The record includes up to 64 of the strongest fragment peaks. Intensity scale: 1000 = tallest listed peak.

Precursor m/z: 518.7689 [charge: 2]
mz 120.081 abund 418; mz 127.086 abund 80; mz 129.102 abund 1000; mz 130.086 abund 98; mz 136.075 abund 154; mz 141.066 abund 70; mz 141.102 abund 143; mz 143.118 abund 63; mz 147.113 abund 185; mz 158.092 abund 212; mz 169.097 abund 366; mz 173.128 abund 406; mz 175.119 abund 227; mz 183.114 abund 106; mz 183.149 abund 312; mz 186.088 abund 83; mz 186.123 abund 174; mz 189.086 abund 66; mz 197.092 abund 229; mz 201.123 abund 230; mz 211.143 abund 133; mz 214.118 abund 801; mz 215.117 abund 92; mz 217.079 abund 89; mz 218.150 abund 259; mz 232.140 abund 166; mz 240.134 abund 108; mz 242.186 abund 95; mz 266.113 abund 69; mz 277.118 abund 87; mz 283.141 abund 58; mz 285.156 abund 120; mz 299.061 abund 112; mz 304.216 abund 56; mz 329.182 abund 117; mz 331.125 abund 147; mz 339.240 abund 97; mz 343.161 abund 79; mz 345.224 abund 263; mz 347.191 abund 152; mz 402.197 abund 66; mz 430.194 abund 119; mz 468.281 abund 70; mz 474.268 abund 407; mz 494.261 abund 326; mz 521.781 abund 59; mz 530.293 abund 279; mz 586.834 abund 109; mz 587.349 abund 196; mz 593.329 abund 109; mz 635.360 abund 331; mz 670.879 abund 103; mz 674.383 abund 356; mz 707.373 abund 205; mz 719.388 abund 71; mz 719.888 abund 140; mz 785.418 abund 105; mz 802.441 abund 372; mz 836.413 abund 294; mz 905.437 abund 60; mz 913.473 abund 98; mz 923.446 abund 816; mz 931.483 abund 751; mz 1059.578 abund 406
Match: ISENVFEAK (confidence 0.99)
Mods: none
Chemical formula: C46H73N11O16
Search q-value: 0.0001
Protein's organism: Fervidobacterium pennivorans
Neutral mass: 1035.523 Da
Identified fragments: 120.08 is imm F | 129.10 is y1-H2O | 130.09 is y1-NH3 | 147.11 is y1 | 173.13 is a2 | 183.11 is b2-H2O | 201.12 is b2 | 218.15 is y2 | 329.18 is y3-H2O | 331.13 is int(SEN) | 343.16 is int(ENV) | 347.19 is y3 | 430.19 is int(SENV) | 494.26 is y4 | 593.33 is y5 | 707.37 is y6 | 836.41 is y7 | 905.44 is y8-H2O | 923.45 is y8
Looks chimeric with: VNAPLKEQSIEIGR/3 at m/z 518.63, with 175.12 is y1 | 214.12 is b2 | 232.14 is y2 | 285.16 is b3 | 345.22 is y3 | 474.27 is y4 | 587.35 is y5 | 674.38 is y6 | 802.44 is y7 | 931.48 is y8 | 1059.58 is y9

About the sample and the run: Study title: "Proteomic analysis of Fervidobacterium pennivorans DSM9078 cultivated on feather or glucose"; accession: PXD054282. Source organism: Fervidobacterium pennivorans DSM 9078. Experimental condition: strain: DSM 9078; genome: CP003260. The digestion used trypsin. These spectra were measured on Orbitrap Exploris 480.